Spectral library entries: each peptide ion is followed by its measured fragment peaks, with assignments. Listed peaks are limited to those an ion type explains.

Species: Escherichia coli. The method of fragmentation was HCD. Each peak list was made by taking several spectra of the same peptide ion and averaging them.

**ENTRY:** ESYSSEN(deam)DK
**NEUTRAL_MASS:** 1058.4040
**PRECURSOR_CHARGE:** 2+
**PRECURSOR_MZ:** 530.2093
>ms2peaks
* 84.045  5 E-H2O immonium
* 84.081  7 K-NH3 immonium
* 102.055  9 a1
* 129.102  10 y1-H2O
* 130.087  6 y1-NH3
* 136.076  100 Y immonium
* 147.113  12 y1
* 157.061  2 int. SS-H2O
* 175.071  1 int. SS
* 189.087  9 a2
* 199.071  10 b2-H2O
* 217.082  7 b2
* 244.129  2 y2-H2O
* 245.113  1 y2-NH3
* 262.140  37 y2
* 359.156  2 y3-H2O
* 360.104  1 int. EN(deam)D
* 362.135  3 b3-H2O
* 377.167  17 y3
* 447.136  1 int. SEN(deam)D
* 449.167  3 b4-H2O
* 488.198  4 y4-H2O
* 506.209  5 y4
* 575.231  2 y5-H2O
* 593.241  15 y5
* 662.262  3 y6-H2O
* 680.274  22 y6
* 843.337  4 y7
* 930.371  1 y8
ID confidence: confident, 99%

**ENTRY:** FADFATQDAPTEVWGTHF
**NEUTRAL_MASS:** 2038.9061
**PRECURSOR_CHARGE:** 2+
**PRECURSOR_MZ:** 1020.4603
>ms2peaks
* 159.092  69 W immonium
* 191.118  39 a2
* 219.113  55 b2
* 303.144  50 y2
* 404.192  11 y3
* 405.176  38 int. ADFA
* 427.219  10 int. PTEV
* 453.212  40 a4
* 461.214  56 y4
* 481.206  33 b4
* 524.249  18 a5
* 552.244  23 b5
* 635.280  15 b6-H2O
* 647.293  73 y5
* 746.360  20 y6
* 1055.491  15 y9-H2O
* 1073.504  100 y9
* 1144.531  48 y10
* 1145.554  20 y10+i
* 1259.560  48 y11
* 1370.602  30 y12-NH3
* 1387.630  11 y12
* 1488.674  39 y13
* 1559.704  20 y14
ID confidence: confident, 99%

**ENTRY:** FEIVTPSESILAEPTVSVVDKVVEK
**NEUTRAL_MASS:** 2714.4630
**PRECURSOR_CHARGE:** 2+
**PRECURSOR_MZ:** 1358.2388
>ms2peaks
* 213.160  6 int. IV
* 249.124  12 a2
* 276.155  6 y2
* 277.118  70 b2
* 314.135  9 int. PSE
* 375.225  10 y3
* 390.202  59 b3
* 401.166  8 int. PSES
* 461.275  9 a4
* 474.296  9 y4
* 489.270  26 b4
* 562.327  11 a5
* 572.308  17 b5-H2O
* 590.320  31 b5
* 602.387  18 y5
* 717.417  11 y6
* 816.479  10 y7
* 903.450  10 b8
* 990.479  7 b9
* 1002.581  23 y9
* 1063.590  11 y20²⁺
* 1085.556  8 b10-H2O
* 1103.563  9 b10
* 1114.107  5 y21²⁺
* 1216.632  9 b11
* 1287.677  6 b12
* 1299.753  100 y12
* 1410.776  6 y13-H2O
* 1416.731  9 b13
* 1428.797  38 y13
* 1499.826  41 y14
* 1612.914  40 y15
* 1708.986  13 y16-NH3
* 1710.013  10 y16-NH3+i
* 1725.984  11 y16
* 1813.028  16 y17
* 1942.073  6 y18
* 2029.088  6 y19
* 2108.137  5 y20-H2O
* 2126.166  70 y20
* 2227.194  15 y21
ID confidence: confident, 99%